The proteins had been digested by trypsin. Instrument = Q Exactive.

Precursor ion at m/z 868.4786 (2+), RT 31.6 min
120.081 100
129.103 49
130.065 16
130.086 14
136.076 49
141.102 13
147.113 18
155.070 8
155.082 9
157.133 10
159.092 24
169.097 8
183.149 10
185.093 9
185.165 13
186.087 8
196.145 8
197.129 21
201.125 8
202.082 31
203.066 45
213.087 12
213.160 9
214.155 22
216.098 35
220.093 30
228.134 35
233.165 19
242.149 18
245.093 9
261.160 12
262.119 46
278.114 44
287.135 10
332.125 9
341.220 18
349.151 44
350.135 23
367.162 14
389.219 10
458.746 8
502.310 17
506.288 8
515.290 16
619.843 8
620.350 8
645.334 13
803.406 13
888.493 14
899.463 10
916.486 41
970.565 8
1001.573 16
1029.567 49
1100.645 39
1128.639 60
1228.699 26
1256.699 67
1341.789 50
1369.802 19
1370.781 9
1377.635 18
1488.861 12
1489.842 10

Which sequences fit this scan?
TNATTRTGILVQIFNS, 90%

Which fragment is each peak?
m/z 120.081: F immonium
m/z 185.165: int. LV-CO
m/z 186.087: int. NA
m/z 202.082: y2-H2O
m/z 203.066: y2-NH3
m/z 213.160: int. LV
m/z 214.155: int. QI-CO
m/z 216.098: b2
m/z 220.093: y2
m/z 228.134: int. VQ
m/z 233.165: int. IF-CO
m/z 242.149: int. QI
m/z 261.160: int. IF
m/z 262.119: int. FN
m/z 287.135: b3
m/z 341.220: int. LVQ
m/z 349.151: y3-H2O
m/z 350.135: y3-NH3
m/z 367.162: y3
m/z 389.219: int. QIF
m/z 458.746: b9++
m/z 506.288: b10-H2O++
m/z 515.290: b10++
m/z 619.843: b12-H2O++
m/z 620.350: b12-H2O++ isotope
m/z 645.334: b6
m/z 803.406: b8
m/z 888.493: a9
m/z 899.463: b9-NH3
m/z 916.486: b9
m/z 1001.573: a10
m/z 1029.567: b10
m/z 1100.645: a11
m/z 1128.639: b11
m/z 1228.699: a12
m/z 1256.699: b12

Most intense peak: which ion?
m/z 120.081: F immonium, the immonium ion of phenylalanine.